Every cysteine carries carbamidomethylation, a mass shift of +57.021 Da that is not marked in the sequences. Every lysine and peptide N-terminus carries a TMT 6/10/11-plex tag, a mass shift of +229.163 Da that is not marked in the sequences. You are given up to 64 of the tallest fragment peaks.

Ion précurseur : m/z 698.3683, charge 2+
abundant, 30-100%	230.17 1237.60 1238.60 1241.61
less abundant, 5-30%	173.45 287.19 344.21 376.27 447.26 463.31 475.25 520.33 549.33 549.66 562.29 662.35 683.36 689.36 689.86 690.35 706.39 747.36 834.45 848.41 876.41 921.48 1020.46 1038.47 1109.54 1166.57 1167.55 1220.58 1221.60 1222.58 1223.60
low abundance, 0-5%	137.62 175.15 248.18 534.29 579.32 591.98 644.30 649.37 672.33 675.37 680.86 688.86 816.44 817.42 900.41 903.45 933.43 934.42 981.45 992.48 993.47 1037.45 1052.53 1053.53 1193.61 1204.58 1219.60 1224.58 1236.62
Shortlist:
* GGMSQGEGSK: high
Modified residues: only the fixed ones; Molecular formula: C51[13C]8H100N14[15N]2O20S; Monoisotopic mass: 1394.7230 Da; Mass error: -0.7 ppm; Explained intensity: 46%; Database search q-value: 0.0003; Protein's organism: Arabidopsis thaliana; Precursor neutral mass: 1394.722 Da; Residues the ladder does not order: none
Explained peaks: 376.27: y1 | 463.31: y2 | 520.33: y3 | 649.37: y4 | 706.39: y5 | 834.45: y6 | 921.48: y7 | 1109.54: y9 | 287.19: b1 | 344.21: b2 | 475.25: b3 | 562.29: b4 | 690.35: b5 | 747.36: b6 | 876.41: b7 | 933.43: b8 | 1020.46: b9 | 816.44: y6-H2O | 817.42: y6-NH3 | 672.33: b5-H2O | 447.26: a3 | 534.29: a4 | 662.35: a5 | 848.41: a7 | 689.36: precursor-H2O++ | 689.86: precursor-NH3++ | 230.17: intact tag

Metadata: The sample under study is from Arabidopsis thaliana. Sample details: material: seedling. For digestion, trypsin was used. These are HCD spectra acquired on Q Exactive.